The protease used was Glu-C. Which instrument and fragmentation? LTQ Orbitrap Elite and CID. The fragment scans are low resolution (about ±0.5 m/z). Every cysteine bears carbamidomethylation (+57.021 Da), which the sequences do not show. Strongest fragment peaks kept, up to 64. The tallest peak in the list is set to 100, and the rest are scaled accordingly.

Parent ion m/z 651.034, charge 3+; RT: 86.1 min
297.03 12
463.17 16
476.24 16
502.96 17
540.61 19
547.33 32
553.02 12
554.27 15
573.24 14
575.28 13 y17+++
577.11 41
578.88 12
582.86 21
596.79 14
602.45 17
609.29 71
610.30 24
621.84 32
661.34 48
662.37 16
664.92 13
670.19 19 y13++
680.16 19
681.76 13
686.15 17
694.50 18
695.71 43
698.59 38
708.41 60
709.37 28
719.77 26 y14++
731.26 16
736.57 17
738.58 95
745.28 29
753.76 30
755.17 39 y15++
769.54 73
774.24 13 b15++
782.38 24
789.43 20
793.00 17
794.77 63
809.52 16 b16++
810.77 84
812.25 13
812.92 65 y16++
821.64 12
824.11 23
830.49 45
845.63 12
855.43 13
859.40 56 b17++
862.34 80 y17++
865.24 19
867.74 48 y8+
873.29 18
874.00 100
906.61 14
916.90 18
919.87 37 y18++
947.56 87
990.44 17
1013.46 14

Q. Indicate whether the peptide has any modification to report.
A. None to report.

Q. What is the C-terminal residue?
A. E = glutamate.

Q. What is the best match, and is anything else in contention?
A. LDVDAVASKGKLLVHAVSE (confidence 0.99)

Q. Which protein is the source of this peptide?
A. Carbamoyl phosphate synthase arginine-specific large chain, mitochondrial (arg4, O94313), residues 831 to 849.

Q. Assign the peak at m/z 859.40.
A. The peak at m/z 859.40 is the ion b17++, which here means the first 17 residues (LDVDAVASKGKLLVHAV), charge 2+.

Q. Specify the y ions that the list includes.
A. y8, y13, y14, y15, y16, y17 and y18.

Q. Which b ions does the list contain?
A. b15, b16 and b17.